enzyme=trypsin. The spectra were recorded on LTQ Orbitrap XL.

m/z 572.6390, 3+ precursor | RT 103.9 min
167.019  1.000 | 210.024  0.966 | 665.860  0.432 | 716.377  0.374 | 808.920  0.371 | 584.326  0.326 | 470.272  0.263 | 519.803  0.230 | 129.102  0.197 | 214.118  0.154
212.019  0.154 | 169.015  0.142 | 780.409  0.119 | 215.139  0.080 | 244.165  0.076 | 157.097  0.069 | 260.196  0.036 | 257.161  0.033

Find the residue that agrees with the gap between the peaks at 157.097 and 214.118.
For a gap of 57.021, the match is glycine (G), with residue mass 57.021.

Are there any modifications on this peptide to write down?
Yes, list deamidation on Q7.

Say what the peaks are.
{"a(2)": 129.102, "b(2)": 157.097, "b(3)": 214.118, "y(8)++": 470.272, "y(9)++": 519.803, "y(10)++": 584.326, "y(11)++": 665.860, "y(12)++": 716.377, "y(14)++": 780.409, "y(15)++": 808.920}

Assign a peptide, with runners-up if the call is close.
VGGATYQ(deam)VPVEVRPSR (secure, 99%)